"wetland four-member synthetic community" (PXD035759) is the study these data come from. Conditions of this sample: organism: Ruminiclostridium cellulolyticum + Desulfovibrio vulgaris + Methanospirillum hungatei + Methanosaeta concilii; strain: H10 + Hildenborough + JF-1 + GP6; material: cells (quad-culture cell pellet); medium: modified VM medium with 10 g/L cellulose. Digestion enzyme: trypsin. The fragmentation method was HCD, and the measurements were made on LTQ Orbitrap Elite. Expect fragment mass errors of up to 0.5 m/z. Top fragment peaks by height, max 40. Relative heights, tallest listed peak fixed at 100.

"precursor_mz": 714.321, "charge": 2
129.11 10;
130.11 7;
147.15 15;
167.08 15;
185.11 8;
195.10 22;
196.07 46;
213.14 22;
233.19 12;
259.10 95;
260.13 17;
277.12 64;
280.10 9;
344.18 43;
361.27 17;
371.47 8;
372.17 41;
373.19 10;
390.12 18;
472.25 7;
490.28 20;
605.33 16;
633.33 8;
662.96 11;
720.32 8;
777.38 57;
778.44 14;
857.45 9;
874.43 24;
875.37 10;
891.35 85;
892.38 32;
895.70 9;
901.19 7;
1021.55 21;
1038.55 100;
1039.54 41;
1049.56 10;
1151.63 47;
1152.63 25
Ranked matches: {"EM[+15.9949]IFNGDDETLK": "99%"}
Modifications: oxidation on M2; Chemical formula: C60H94N14O24S; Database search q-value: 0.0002; Neutral mass: 1426.627 Da
Fragment annotation:
- y(1), 147.15
- y(3), 361.27
- y(4), 490.28
- y(5), 605.33
- y(6), 720.32
- y(7), 777.38
- y(8), 891.35
- y(9), 1038.55
- y(10), 1151.63
- b(2), 277.12
- b(3), 390.12
- y(1)-H2O, 129.11
- y(4)-H2O, 472.25
- y(8)-NH3, 874.43
- y(9)-NH3, 1021.55
- b(2)-H2O, 259.10
- b(3)-H2O, 372.17
- b(5)-H2O, 633.33
- b(3)-H2O M+1, 373.19
- y(7) M+1, 778.44
- y(8)-NH3 M+1, 875.37
- y(8) M+1, 892.38
- y(9) M+1, 1039.54
- y(10) M+1, 1152.63